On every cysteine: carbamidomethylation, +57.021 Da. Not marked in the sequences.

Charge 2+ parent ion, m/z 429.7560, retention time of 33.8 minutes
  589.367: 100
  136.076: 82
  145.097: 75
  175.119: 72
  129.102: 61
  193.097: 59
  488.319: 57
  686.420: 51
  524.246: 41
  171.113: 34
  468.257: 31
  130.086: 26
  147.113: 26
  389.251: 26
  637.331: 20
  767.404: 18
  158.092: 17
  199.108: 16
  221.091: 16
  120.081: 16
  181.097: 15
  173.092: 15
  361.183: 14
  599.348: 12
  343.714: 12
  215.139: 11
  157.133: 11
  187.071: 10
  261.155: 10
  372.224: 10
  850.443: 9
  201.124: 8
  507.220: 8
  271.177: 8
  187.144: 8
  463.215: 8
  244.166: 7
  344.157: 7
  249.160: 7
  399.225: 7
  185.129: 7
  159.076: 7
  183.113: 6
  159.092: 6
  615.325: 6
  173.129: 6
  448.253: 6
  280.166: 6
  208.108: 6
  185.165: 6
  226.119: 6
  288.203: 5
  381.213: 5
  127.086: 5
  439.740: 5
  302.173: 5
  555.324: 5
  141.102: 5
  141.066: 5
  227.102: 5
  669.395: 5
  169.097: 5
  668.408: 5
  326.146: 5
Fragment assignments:
ion	m/z
y1+	175.119
y2+	288.203
y3+	389.251
y4+	488.319
y5+	589.367
y6+	686.420
y6++	343.714
b2+	173.092
y1-NH3+	158.092
y2-NH3+	271.177
y3-NH3+	372.224
y6-H2O+	668.408
y6-NH3+	669.395
a2+	145.097
int. TVT	302.173
int. PTVT	399.225
Match: TAPTVTIR - firm, 99%
Modifications: none
Monoisotopic mass: 857.4971 Da
Precursor mass error: +0.4 ppm
Cleavages seen: 6 of 7
Protein match: Uncharacterized protein (TDE_2708, Q73J68)
Protein positions: 566-573
Precursor neutral mass: 857.497 Da
Residues the ladder does not order: T1-A2

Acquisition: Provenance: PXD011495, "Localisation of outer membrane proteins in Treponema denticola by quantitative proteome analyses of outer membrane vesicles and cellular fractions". The sample was obtained from Treponema denticola ATCC 35405. Recorded for this sample: strain: ATCC 35405. Peptides were produced with trypsin as the protease. These spectra were measured on Q Exactive.